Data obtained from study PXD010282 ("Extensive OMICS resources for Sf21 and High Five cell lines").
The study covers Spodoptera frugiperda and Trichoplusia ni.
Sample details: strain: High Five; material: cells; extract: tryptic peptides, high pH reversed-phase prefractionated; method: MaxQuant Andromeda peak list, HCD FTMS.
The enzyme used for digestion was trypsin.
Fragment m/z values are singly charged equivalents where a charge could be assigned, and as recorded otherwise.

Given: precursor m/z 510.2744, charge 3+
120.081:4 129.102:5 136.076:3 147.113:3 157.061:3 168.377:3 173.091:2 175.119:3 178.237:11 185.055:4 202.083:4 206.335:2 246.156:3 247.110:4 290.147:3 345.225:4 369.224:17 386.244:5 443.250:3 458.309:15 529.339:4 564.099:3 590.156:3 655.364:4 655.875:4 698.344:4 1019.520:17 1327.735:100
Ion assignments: 175.119 is y1, 246.156 is y2, 345.225 is y3, 458.309 is y4, 1327.735 is y12, 443.250 is y12+++, 202.083 is b2, 185.055 is b2-NH3, 173.091 is int(TA), 698.344 is int(PLRSED)
Rank 1: SNPLRSEDTALVAR
Est. probability: 99%
Modified residues: none; Formula: C63H109N21O23; Theoretical neutral mass: 1527.8005 Da; Error: +0.6 ppm; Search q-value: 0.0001; Measured neutral mass: 1527.801 Da